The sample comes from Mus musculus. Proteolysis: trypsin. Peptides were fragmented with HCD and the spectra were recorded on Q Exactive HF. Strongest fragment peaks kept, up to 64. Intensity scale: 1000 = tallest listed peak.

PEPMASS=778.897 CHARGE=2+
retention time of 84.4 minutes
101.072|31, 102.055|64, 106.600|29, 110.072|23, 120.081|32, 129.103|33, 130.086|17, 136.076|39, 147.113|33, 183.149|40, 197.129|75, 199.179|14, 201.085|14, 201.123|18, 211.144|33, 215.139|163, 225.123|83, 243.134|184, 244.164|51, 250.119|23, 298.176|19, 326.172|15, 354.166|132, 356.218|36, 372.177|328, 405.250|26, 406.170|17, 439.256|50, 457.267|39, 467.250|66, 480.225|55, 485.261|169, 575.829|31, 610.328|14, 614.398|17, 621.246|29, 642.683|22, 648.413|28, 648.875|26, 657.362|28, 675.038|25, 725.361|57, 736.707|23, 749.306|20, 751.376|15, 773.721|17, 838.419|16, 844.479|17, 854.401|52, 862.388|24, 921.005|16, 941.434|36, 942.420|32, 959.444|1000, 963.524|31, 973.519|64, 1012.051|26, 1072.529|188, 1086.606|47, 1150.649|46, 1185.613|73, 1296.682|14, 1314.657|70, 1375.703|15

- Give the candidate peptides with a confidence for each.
  EIEIIPLQRDDES
Conf.: 99%
Alternative assignments: none close

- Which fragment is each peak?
  101.072 = immonium Q | 102.055 = a1 | 183.149 = IP-CO internal | 211.144 = IP internal | 215.139 = a2 | 225.123 = b2-H2O | 243.134 = b2 | 354.166 = b3-H2O | 356.218 = IEI internal | 372.177 = b3 | 457.267 = a4 | 467.250 = b4-H2O | 480.225 = y8 2+ | 485.261 = b4 | 610.328 = PLQRD internal | 621.246 = y5 | 725.361 = PLQRDD internal | 749.306 = y6 | 862.388 = y7 | 941.434 = y8-H2O | 942.420 = y8-NH3 | 959.444 = y8 | 1072.529 = y9 | 1185.613 = y10 | 1314.657 = y11